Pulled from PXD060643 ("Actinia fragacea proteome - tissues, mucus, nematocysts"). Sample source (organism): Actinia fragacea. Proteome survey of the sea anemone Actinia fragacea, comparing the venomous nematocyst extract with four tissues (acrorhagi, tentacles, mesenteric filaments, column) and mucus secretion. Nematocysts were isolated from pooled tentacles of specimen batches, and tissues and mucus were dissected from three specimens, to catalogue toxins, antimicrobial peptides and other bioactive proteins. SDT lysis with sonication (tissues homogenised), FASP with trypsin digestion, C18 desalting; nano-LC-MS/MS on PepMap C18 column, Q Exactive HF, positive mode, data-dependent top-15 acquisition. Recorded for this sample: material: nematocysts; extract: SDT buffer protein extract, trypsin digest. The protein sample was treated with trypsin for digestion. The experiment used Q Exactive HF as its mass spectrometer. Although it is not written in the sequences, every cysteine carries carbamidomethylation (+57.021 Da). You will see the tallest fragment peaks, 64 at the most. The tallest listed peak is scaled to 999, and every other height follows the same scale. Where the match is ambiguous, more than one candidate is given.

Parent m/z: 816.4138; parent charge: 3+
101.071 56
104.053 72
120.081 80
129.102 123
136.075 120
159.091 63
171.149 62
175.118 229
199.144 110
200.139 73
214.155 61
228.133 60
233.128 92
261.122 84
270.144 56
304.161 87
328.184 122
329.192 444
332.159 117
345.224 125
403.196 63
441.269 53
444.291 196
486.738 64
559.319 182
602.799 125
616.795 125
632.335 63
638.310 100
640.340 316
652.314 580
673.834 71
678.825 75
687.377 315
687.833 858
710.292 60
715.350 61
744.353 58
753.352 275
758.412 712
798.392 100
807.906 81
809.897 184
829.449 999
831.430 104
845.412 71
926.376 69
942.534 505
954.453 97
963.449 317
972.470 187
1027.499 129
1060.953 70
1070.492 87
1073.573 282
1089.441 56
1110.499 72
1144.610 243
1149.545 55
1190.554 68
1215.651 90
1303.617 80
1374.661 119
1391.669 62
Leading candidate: VKADRDEASPYAAMLAAQDVAVR 98%
Modified residues: none | Precursor mass error: -3.2 ppm | Share of listed intensity explained: 68% | Bonds covered: 12 of 22 | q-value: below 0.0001
Annotated peaks:
101.071,imm(Q)
104.053,imm(M)
136.075,imm(Y)
175.118,y1
200.139,int. KA
233.128,int. PY-CO
261.122,int. PY
332.159,int. PYA
345.224,y3
403.196,int. PYAA
444.291,y4
486.738,b9 2+
559.319,y5
616.795,b11 2+
652.314,b12 2+
678.825,b13-H2O 2+
687.377,y6
687.833,b13 2+
744.353,b14-H2O 2+
753.352,b14 2+
758.412,y7
809.897,b15 2+
829.449,y8
845.412,b16 2+
942.534,y9
954.453,b9-H2O
972.470,b9
1073.573,y10
1144.610,y11
1215.651,y12
1303.617,b12
1374.661,b13